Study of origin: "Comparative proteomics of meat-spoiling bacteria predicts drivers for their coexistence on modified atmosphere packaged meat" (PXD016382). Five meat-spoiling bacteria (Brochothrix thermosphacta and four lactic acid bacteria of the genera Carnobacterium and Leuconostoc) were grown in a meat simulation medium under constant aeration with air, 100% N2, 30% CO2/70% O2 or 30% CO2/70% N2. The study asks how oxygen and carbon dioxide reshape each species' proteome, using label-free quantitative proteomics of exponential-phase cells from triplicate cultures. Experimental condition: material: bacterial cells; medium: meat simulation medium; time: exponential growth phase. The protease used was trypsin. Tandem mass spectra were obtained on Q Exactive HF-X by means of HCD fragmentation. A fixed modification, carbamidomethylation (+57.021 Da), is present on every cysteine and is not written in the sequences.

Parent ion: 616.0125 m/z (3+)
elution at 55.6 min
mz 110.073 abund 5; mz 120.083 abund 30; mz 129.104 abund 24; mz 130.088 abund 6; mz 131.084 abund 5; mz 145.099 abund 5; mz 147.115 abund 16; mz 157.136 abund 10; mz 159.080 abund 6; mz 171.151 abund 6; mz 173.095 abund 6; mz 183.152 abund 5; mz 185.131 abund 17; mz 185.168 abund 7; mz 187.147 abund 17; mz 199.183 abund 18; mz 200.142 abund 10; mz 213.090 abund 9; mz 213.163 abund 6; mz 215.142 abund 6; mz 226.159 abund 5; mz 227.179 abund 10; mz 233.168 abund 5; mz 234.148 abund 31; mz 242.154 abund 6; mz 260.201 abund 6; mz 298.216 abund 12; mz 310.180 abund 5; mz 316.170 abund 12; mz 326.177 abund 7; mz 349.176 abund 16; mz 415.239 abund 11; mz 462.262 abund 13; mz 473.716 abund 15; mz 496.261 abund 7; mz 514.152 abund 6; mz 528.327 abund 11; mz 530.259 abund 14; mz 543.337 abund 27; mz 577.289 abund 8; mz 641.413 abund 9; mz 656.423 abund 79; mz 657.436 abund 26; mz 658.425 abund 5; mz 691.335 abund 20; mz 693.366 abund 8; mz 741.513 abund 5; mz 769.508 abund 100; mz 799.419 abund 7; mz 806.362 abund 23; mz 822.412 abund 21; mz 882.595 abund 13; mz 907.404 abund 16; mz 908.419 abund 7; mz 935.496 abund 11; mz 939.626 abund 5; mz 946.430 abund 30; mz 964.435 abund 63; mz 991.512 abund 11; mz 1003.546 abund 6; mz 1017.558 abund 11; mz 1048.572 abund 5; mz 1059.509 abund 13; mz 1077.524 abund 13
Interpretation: KPFAVLLLGTDNDLDSK
Posterior probability: 0.99
PTMs: none | Explained intensity: 71% | Bond coverage: 12 of 16 | Precursor neutral mass: 1845.016 Da | Order not shown by the fragments: K1-P2, F3-V5, G9-T10
Interpreted peaks: immonium F = 120.083, y1-H2O = 129.104, y1-NH3 = 130.088, int(GT-CO) = 131.084, y1 = 147.115, int(GT) = 159.080, int(VL-CO) = 185.168, int(LL-CO) = 199.183, int(VL) = 213.163, b2 = 226.159, int(LL) = 227.179, y2 = 234.148, int(PFA) = 316.170, y3 = 349.176, int(PFAV) = 415.239, y4 = 462.262, y9-H2O++ = 473.716, int(PFAVL) = 528.327, y10-H2O++ = 530.259, b5 = 543.337, y5 = 577.289, int(PFAVLL) = 641.413, b6 = 656.423, y6 = 691.335, y13-NH3++ = 693.366, a7 = 741.513, b7 = 769.508, y7 = 806.362, b8 = 882.595, y9-H2O = 946.430, y9 = 964.435, y10-H2O = 1059.509, y10 = 1077.524